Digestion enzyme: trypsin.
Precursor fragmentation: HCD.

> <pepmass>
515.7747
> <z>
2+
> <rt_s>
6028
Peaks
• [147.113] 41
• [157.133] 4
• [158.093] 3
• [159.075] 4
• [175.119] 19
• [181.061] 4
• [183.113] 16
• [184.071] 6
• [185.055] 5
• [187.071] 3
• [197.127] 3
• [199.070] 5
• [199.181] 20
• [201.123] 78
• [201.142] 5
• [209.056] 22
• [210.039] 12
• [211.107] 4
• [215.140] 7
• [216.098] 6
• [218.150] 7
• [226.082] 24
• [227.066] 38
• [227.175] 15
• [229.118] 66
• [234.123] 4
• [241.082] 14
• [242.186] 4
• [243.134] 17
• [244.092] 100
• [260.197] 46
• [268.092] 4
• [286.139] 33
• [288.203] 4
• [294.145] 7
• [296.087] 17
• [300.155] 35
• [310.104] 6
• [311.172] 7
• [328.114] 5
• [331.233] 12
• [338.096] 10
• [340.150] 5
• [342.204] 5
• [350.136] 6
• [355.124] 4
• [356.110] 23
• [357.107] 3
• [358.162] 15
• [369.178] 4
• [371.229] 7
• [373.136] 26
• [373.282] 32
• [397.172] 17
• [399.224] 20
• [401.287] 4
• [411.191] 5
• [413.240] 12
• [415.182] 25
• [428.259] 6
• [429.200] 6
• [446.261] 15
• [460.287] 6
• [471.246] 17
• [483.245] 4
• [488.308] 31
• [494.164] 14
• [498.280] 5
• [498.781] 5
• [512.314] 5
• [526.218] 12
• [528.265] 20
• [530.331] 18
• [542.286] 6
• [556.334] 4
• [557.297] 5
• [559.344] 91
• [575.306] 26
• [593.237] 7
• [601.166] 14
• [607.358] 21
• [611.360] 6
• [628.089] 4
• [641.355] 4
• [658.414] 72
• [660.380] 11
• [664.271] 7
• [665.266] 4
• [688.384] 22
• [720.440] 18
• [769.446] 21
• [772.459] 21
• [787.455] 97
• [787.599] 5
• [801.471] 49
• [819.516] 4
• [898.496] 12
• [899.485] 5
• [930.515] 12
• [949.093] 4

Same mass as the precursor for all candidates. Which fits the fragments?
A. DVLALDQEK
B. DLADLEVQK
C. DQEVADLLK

Select C (DQEVADLLK). Compare the matched b and y ions: 3 for A, 5 for B and 9 for C.

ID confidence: almost certain
Peak assignments: 147.113: y_1; 159.075: internal AD-CO; 187.071: internal AD; 199.181: internal LL-CO; 216.098: a_2; 226.082: b_2-H2O; 227.066: b_2-NH3; 227.175: internal LL; 242.186: y_2-H2O; 244.092: b_2; 260.197: y_2; 286.139: internal VAD; 300.155: internal EVA; 355.124: b_3-H2O; 356.110: b_3-NH3; 373.136: b_3; 373.282: y_3; 399.224: internal VADL; 413.240: internal ADLL; 415.182: internal EVAD; 488.308: y_4; 526.218: b_5-NH3; 559.344: y_5; 658.414: y_6; 769.446: y_7-H2O; 787.455: y_7; 898.496: y_8-NH3
Looks chimeric with: VELIEDLAK, 2+, precursor 515.30. Ions: 218.150: y_2; 229.118: b_2; 331.233: y_3; 342.204: b_3; 446.261: y_4; 575.306: y_5; 688.384: y_6; 801.471: y_7; 930.515: y_8